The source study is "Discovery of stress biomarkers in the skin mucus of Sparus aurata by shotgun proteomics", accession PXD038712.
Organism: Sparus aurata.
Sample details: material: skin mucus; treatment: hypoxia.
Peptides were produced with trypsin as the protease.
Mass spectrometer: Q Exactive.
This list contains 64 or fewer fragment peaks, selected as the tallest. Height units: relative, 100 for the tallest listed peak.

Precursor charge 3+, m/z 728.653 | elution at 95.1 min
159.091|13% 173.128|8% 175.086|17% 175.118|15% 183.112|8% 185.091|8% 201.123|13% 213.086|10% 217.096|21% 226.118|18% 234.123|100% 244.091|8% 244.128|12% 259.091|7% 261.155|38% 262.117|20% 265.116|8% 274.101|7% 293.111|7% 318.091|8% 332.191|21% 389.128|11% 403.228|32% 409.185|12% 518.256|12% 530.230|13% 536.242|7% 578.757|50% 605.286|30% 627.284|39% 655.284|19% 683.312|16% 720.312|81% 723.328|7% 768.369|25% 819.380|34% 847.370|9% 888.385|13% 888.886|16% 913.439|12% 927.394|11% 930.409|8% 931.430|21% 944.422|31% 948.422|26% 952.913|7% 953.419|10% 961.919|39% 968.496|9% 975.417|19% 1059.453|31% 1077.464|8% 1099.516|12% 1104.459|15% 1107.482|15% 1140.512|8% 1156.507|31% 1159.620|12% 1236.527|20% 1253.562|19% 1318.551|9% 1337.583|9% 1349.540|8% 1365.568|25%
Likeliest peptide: NFFTRYDYEEVDSDAANK
Match confidence: 99%
Other contenders: none close
PTMs: none
Theoretical neutral mass: 2182.9443 Da
Share of listed intensity explained: 59%
Backbone bonds with an ion: 12 of 17
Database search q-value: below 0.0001
Protein match: Phosphoglucomutase 1 (efcab7, A0A671W646)
Stretches of unproven order: N1-F2, T4-D7, N17-K18
Annotation:
234.123 a2
720.312 y7
961.919 y16++
261.155 y2
819.380 y8
403.228 y4
1059.453 y10-H2O
944.422 b7
605.286 y6
948.422 y9
1365.568 b10
332.191 y3
262.117 b2
1236.527 b9
888.886 y15++ M+1
1107.482 b8
530.230 y10-H2O++
888.385 y15++
244.128 y2-NH3
409.185 b3
518.256 y5
927.394 b7-NH3
389.128 internal DSDA
953.419 y16-H2O++ M+1
1077.464 y10
318.091 internal DSD
265.116 internal YE-CO
930.409 y9-H2O
952.913 y16-H2O++
259.091 internal EE
536.242 internal TRYD
293.111 internal YE
274.101 internal SDA
Looks chimeric with: HTDLMGLYPPPDEDEAVER (3+), giving y1 175.118, b6 655.284, b7 768.369, y7 847.370, b8 931.430, y10 1156.507, y11 1253.562